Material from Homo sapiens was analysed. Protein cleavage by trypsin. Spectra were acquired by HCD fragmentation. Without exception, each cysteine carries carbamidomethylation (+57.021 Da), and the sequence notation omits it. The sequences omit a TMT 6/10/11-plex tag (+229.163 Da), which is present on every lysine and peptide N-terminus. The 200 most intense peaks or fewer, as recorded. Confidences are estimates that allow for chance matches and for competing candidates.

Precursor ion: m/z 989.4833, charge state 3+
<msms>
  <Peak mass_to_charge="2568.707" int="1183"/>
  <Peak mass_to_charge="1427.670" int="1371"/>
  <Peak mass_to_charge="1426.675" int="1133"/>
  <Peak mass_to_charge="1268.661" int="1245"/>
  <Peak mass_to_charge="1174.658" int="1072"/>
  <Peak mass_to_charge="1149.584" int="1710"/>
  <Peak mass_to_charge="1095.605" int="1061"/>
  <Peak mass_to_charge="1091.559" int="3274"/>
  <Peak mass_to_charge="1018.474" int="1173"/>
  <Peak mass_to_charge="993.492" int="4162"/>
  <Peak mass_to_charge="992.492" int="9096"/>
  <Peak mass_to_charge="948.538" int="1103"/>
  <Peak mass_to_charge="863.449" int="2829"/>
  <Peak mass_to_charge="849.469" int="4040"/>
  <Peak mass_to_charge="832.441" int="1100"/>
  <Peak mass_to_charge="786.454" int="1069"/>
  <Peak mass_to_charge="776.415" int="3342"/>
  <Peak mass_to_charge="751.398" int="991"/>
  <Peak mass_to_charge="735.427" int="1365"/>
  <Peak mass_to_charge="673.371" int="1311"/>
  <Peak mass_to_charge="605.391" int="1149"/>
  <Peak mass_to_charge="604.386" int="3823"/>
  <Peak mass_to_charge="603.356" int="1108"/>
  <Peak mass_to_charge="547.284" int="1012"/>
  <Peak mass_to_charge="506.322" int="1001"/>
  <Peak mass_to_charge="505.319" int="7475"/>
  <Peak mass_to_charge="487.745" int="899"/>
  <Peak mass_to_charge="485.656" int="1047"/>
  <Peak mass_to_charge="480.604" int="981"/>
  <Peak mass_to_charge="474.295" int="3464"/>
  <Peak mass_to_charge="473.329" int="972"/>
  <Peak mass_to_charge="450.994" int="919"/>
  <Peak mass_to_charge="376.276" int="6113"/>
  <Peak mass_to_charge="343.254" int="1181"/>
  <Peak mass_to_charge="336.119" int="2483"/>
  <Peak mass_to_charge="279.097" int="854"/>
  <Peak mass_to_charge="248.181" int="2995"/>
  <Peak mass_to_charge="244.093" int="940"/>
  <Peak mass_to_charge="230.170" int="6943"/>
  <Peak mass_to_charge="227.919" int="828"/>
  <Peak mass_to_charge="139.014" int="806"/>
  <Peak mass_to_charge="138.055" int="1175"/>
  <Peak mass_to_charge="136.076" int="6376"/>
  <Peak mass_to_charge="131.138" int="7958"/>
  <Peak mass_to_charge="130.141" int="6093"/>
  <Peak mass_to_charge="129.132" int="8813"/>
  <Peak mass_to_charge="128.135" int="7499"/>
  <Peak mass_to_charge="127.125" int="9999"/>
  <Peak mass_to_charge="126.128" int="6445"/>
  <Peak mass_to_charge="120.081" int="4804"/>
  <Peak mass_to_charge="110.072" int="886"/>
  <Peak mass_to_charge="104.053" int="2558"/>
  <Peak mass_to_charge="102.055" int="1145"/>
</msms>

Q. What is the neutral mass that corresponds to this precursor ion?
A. That works out to 2965.428 Da: (m/z − 1.00728) × 3.

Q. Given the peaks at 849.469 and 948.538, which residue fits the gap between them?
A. The interval measures 99.069 and matches valine (V), residue mass 99.068.

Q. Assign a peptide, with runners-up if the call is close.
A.
* IMQSSSEVGYDAMAGDFVNMVEK, secure

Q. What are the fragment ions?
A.
m/z 102.055: imm(E)
m/z 104.053: imm(M)
m/z 120.081: imm(F)
m/z 126.128: reporter
m/z 127.125: reporter
m/z 128.135: reporter
m/z 129.132: reporter
m/z 130.141: reporter
m/z 131.138: reporter
m/z 136.076: imm(Y)
m/z 230.170: intact tag
m/z 244.093: int. AGD
m/z 279.097: int. YD
m/z 336.119: int. GYD
m/z 343.254: b(1)
m/z 376.276: y(1)
m/z 474.295: b(2)
m/z 505.319: y(2)
m/z 506.322: y(2) isotope
m/z 604.386: y(3)
m/z 605.391: y(3) isotope
m/z 735.427: y(4)
m/z 776.415: b(5)
m/z 832.441: y(5)-NH3
m/z 849.469: y(5)
m/z 863.449: b(6)
m/z 948.538: y(6)
m/z 992.492: b(7)
m/z 993.492: b(7) isotope
m/z 1091.559: b(8)
m/z 1095.605: y(7)
m/z 1426.675: b(11)
m/z 1427.670: b(11) isotope